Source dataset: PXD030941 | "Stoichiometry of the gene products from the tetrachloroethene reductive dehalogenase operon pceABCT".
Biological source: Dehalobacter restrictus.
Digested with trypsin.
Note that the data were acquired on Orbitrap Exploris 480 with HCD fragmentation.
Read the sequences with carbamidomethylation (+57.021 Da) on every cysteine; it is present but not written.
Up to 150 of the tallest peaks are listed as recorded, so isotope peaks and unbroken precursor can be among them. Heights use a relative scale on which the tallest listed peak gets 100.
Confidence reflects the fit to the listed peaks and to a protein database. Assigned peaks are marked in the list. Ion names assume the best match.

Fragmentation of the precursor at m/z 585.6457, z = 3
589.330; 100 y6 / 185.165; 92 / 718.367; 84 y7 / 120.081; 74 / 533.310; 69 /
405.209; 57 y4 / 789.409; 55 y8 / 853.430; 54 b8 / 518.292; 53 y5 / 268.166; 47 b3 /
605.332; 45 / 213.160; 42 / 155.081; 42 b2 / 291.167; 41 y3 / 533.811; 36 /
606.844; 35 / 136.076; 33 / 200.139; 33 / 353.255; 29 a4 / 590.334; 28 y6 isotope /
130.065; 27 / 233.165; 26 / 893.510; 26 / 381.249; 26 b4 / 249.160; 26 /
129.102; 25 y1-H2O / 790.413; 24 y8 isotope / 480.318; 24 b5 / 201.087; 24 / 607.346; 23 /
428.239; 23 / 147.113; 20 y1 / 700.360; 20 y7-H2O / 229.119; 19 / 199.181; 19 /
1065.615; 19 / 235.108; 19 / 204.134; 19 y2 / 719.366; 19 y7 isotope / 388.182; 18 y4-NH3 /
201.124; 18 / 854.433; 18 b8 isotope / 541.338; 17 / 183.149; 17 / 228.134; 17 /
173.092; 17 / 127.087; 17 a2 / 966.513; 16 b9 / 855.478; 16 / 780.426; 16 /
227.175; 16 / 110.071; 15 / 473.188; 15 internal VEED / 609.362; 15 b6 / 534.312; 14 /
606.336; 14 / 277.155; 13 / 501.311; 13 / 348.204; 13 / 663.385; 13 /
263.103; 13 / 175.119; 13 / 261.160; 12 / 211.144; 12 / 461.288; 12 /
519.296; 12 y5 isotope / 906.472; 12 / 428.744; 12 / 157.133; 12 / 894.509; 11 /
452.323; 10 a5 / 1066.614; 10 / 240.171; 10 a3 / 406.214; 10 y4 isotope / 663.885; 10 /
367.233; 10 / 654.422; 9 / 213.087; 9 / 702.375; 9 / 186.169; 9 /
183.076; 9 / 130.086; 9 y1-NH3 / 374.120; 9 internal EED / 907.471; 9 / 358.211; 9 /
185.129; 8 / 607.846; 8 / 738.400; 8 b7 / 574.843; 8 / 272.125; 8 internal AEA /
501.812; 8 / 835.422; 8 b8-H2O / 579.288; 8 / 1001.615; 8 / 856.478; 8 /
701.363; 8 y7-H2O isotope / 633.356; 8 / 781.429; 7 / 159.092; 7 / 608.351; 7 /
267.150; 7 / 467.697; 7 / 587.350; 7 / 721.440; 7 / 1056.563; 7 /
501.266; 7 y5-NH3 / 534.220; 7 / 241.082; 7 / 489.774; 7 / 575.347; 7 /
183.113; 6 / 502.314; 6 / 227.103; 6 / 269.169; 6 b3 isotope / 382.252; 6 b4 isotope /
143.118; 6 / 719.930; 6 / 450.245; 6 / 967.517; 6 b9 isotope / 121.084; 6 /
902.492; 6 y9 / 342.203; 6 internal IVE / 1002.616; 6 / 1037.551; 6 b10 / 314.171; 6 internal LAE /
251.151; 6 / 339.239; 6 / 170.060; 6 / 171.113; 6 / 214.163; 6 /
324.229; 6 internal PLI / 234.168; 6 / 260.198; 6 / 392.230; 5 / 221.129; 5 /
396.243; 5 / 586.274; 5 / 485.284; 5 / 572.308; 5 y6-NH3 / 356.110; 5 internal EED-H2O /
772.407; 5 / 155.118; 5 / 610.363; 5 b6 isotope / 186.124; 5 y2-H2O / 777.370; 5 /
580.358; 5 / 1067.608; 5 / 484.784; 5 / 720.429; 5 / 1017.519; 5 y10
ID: GPLIVEEDLAEALNSGK (0.99)
PTMs: none | Molecular formula: C76H127N19O28 | Calculated monoisotopic mass: 1753.9098 Da | Error: +3.1 ppm | Bonds covered: 15 of 16 | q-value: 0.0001 | Protein: D-2-hydroxyacid dehydrogenase (GQ588_09420, A0A857DL31) | Residues: 243-259 | Order not shown by the fragments: G1-P2